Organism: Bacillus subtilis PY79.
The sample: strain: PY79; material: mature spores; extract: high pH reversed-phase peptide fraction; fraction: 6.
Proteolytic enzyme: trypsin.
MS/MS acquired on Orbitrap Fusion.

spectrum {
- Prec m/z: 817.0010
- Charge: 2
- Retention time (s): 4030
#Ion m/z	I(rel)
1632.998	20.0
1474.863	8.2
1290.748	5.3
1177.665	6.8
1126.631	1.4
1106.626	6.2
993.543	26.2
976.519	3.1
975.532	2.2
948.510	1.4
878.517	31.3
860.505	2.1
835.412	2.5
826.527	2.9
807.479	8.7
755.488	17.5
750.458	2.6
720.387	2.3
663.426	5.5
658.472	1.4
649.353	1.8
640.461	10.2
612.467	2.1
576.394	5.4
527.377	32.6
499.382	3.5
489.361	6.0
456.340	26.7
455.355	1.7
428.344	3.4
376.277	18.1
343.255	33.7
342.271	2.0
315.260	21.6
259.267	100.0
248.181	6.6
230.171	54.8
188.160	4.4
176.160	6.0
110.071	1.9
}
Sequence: (tmt)-IIAIN(deam)AGSSSLK(tmt), probability 99%
Monoisotopic mass: 1631.9864 Da | Share of listed intensity explained: 72% | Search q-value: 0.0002 | Protein match: Acetate kinase (ackA, P37877) | Protein positions: 4-15 | Species: Bacillus subtilis | Observed mass: 1631.987 Da | Order taken from the database: none
Assigned peaks:
mz,ion
230.171,cleaved tag
315.260,a1
343.255,b1
376.277,y1
428.344,a2
456.340,b2
489.361,y2
499.382,a3
527.377,b3
576.394,y3
612.467,a4
640.461,b4
663.426,y4
750.458,y5
755.488,b5
807.479,y6
826.527,b6
860.505,y7-H2O
878.517,y7
975.532,y8-H2O
976.519,y8-NH3
993.543,y8
1106.626,y9
1126.631,b10-H2O
1177.665,y10
1290.748,y11
1632.998,parent